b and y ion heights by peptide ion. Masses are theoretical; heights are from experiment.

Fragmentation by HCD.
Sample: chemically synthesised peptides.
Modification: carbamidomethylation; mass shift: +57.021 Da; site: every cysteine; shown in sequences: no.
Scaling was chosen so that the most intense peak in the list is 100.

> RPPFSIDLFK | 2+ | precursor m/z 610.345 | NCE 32
147.113 54 y(1)
254.161 4 b(2)
293.161 1 b(5)^2
294.181 45 y(2)
349.703 1 b(6)^2
351.214 1 b(3)
407.216 10 b(7)^2
407.265 24 y(3)
463.758 7 b(8)^2
483.768 1 y(8)^2
498.282 3 b(4)
522.292 4 y(4)
532.295 5 y(9)^2
537.293 2 b(9)^2
585.314 6 b(5)
635.376 1 y(5)
698.398 6 b(6)
722.408 1 y(6)
813.425 100 b(7)
869.477 1 y(7)
926.509 51 b(8)
966.529 3 y(8)
1063.582 10 y(9)
1073.578 32 b(9)

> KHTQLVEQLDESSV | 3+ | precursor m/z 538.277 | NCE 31
118.086 100 y(1)
205.118 85 y(2)
248.137 1 b(4)^2
266.161 17 b(2)
292.150 6 y(3)
304.679 10 b(5)^2
354.214 10 b(6)^2
367.209 7 b(3)
418.735 12 b(7)^2
421.193 4 y(4)
482.764 62 b(8)^2
495.267 11 b(4)
539.306 31 b(9)^2
596.820 63 b(10)^2
608.352 27 b(5)
661.341 26 b(11)^2
704.857 10 b(12)^2
707.420 40 b(6)
748.373 5 b(13)^2
836.462 21 b(7)
964.521 26 b(8)
1077.605 15 b(9)
1192.632 7 b(10)
1321.675 2 b(11)

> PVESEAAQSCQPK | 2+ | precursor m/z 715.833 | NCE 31
147.113 3 y(1)
197.128 82 b(2)
244.166 44 y(2)
326.171 57 b(3)
372.224 6 y(3)
413.203 16 b(4)
532.255 13 y(4)
542.246 21 b(5)
553.251 2 y(10)^2
613.283 20 b(6)
619.287 36 y(5)
667.306 2 y(12)^2
684.320 9 b(7)
747.345 30 y(6)
812.378 8 b(8)
818.383 54 y(7)
889.420 61 y(8)
899.411 4 b(9)
1018.462 28 y(9)
1105.494 68 y(10)
1187.500 5 b(11)
1234.537 100 y(11)
1333.605 20 y(12)

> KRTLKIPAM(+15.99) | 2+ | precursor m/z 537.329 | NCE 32
166.053 61 y(1)
237.090 15 y(2)
285.203 2 b(2)
334.143 91 y(3)
370.761 5 b(6)^2
419.287 17 b(7)^2
447.227 8 y(4)
454.806 29 b(8)^2
627.430 27 b(5)
740.514 100 b(6)
908.604 8 b(8)

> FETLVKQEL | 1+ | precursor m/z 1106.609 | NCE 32
132.102 8 y(1)
277.118 38 b(2)
378.166 95 b(3)
389.203 13 y(3)
491.250 49 b(4)
517.298 100 y(4)
590.318 30 b(5)
616.366 22 y(5)
718.413 5 b(6)
729.451 5 y(6)
830.498 8 y(7)
846.472 58 b(7)
975.515 31 b(8)

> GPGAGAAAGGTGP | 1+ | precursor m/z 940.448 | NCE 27
155.081 2 b(2)
173.092 3 y(2)
212.103 2 b(3)
274.140 4 y(3)
283.140 13 b(4)
331.161 3 y(4)
340.162 14 b(5)
388.183 10 y(5)
411.199 34 b(6)
459.220 21 y(6)
482.236 75 b(7)
530.257 38 y(7)
553.273 100 b(8)
601.294 10 y(8)
610.294 36 b(9)
658.315 21 y(9)
667.316 36 b(10)
729.353 6 y(10)
768.363 59 b(11)
786.374 16 y(11)
825.385 49 b(12)
883.427 7 y(12)

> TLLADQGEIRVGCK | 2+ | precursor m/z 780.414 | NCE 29
147.113 14 y(1)
215.139 82 b(2)
328.223 40 b(3)
364.165 18 y(3)
399.260 7 b(4)
463.233 7 y(4)
514.287 9 b(5)
523.774 18 y(9)^2
581.288 27 y(10)^2
616.806 37 y(11)^2
619.334 27 y(5)
642.346 6 b(6)
673.348 100 y(12)^2
732.419 23 y(6)
861.461 6 y(7)
918.483 57 y(8)
1046.541 49 y(9)
1097.595 5 b(10)
1161.568 64 y(10)
1232.605 57 y(11)
1345.689 19 y(12)

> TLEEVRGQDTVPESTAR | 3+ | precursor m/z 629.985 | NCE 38
175.119 19 y(1)
215.139 22 b(2)
246.156 3 y(2)
330.669 17 y(6)^2
344.182 3 b(3)
347.204 3 y(3)
434.236 35 y(4)
473.224 2 b(4)
514.754 1 b(9)^2
563.278 22 y(5)
565.278 1 b(10)^2
572.293 1 b(5)
658.831 3 y(12)^2
660.331 100 y(6)
708.365 15 y(13)^2
728.394 4 b(6)
759.400 6 y(7)
772.887 9 y(14)^2
785.415 1 b(7)
837.408 31 y(15)^2
860.447 11 y(8)
893.950 3 y(16)^2
913.474 1 b(8)
975.474 3 y(9)
1028.501 19 b(9)
1103.533 1 y(10)
1129.548 8 b(10)
1160.554 5 y(11)
1228.617 2 b(11)

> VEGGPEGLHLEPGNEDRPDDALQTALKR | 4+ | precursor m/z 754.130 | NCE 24
175.119 3 y(1)
229.118 42 b(2)
244.171 1 y(4)^2
286.140 4 b(3)
294.695 1 y(5)^2
343.161 3 b(4)
358.724 1 y(6)^2
450.785 2 y(8)^2
559.777 3 b(11)^2
588.383 4 y(5)
632.657 6 y(17)^3
675.671 1 y(18)^3
759.052 3 y(20)^3
809.379 1 b(23)^3
815.754 5 y(22)^3
876.421 2 b(9)
891.119 12 y(24)^3
904.435 2 b(26)^3
910.126 7 y(25)^3
929.134 100 y(26)^3
948.482 11 y(17)^2
972.148 23 y(27)^3
1013.003 3 y(18)^2
1069.545 3 y(19)^2
1118.548 3 b(11)
1138.075 2 y(20)^2